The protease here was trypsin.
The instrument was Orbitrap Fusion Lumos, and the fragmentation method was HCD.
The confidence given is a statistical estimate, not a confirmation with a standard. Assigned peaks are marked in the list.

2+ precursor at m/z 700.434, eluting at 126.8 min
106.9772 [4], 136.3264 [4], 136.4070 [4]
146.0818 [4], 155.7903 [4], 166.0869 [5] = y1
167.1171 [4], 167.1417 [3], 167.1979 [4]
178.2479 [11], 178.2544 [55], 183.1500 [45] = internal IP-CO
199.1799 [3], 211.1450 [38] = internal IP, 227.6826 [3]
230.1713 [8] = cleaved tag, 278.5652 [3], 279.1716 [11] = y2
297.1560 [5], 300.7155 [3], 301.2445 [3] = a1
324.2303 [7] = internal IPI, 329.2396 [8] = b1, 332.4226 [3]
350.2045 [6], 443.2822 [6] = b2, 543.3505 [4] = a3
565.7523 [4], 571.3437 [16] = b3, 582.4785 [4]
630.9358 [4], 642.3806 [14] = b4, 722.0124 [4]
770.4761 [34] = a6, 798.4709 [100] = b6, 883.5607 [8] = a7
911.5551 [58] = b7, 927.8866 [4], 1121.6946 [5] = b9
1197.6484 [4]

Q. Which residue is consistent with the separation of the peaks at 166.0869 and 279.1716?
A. Gap 113.0847: leucine or isoleucine (L/I), residue mass 113.0841.

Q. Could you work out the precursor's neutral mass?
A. That works out to 1398.853 Da: (m/z − 1.00728) × 2.

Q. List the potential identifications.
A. (tmt)-VNQAGVIPIIF
Certainty: very strong, 99%

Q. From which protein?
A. Protein translocase subunit SecY (secY, B8G1Y6), residues 261 to 271.

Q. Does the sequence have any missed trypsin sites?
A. No missed sites.